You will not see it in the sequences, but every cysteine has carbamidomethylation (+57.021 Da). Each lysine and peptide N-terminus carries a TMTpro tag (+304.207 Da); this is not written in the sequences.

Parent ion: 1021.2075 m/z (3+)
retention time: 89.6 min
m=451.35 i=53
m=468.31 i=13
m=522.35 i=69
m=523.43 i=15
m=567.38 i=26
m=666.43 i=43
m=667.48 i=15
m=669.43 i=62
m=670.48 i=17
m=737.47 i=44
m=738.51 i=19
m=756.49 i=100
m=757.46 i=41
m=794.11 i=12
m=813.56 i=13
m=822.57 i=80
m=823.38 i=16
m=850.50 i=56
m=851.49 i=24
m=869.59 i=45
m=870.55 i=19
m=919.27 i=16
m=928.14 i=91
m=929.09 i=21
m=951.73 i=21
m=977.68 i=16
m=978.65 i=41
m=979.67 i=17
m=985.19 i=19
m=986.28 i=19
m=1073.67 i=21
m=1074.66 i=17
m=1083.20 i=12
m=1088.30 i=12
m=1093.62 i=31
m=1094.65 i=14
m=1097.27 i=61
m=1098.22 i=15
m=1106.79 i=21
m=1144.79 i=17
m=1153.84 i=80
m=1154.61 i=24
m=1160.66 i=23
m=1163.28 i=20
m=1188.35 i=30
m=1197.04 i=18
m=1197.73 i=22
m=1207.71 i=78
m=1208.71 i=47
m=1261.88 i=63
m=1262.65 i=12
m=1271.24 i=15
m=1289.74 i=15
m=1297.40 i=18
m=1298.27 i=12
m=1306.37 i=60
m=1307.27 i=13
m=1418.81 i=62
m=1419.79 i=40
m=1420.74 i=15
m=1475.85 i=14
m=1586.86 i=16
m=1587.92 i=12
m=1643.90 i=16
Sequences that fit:
  YVVALQDNPNPAGEESGFLSFAK (confidence 0.99)
PTMs: only the fixed ones | Molecular formula: C127[13C]14H215N29[15N]4O42 | Theoretical neutral mass: 3060.6053 Da | Mass error: -1.5 ppm | Bonds covered: 17 of 22 | Protein match: Unconventional myosin-VIIa (MYO7A, Q13402) | Residues: 1607-1629 | Organism: Homo sapiens | Neutral mass: 3060.601 Da
Peaks accounted for:
| m/z | ion |
|---|---|
| 451.35 | y1 |
| 522.35 | y2 |
| 669.43 | y3 |
| 756.49 | y4 |
| 869.59 | y5 |
| 1073.67 | y7 |
| 1160.66 | y8 |
| 1289.74 | y9 |
| 1475.85 | y11 |
| 928.14 | y15(2+) |
| 985.19 | y16(2+) |
| 1106.79 | y18(2+) |
| 1163.28 | y19(2+) |
| 468.31 | b1 |
| 567.38 | b2 |
| 666.43 | b3 |
| 737.47 | b4 |
| 850.50 | b5 |
| 978.65 | b6 |
| 1093.62 | b7 |
| 1207.71 | b8 |
| 1586.86 | b12 |
| 794.11 | b12(2+) |
| 951.73 | b15(2+) |
| 1097.27 | b18(2+) |
| 1153.84 | b19(2+) |
| 1197.04 | b20(2+) |
| 1306.37 | b22(2+) |
| 1088.30 | b18-H2O(2+) |
| 1144.79 | b19-H2O(2+) |
| 1188.35 | b20-H2O(2+) |
| 1261.88 | b21-H2O(2+) |
| 813.56 | b13-H2O(2+) or y13-H2O(2+) |
| 822.57 | y13(2+) or b13(2+) |
| 1418.81 | y10 or b10 |
| 1643.90 | y13 or b13 |
| 523.43 | y2 iso1 |
| 667.48 | b3 iso1 |
| 670.48 | y3 iso1 |
| 757.46 | y4 iso1 |
| 851.49 | b5 iso1 |
| 870.55 | y5 iso1 |
| 979.67 | b6 iso1 |
| 1074.66 | y7 iso1 |
| 1094.65 | b7 iso1 |
| 1208.71 | b8 iso1 |
| 1587.92 | b12 iso1 |

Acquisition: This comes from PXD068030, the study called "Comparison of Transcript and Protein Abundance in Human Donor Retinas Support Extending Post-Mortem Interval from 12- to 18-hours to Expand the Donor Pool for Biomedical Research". The analysed material came from Homo sapiens. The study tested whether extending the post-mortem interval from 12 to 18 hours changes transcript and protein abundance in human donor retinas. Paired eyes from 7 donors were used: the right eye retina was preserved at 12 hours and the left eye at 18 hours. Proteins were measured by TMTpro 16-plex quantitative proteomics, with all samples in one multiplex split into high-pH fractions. Recorded for this sample: material: retina (macular punch inferior to fovea); mixed in multiplex: post-mortem interval 12 h and 18 h, 7 donors; fraction: high pH fraction 30% acetonitrile. Protease used: trypsin. MS/MS on Orbitrap Eclipse, fragmentation by CID. The fragment scans are low resolution (about ±0.5 m/z).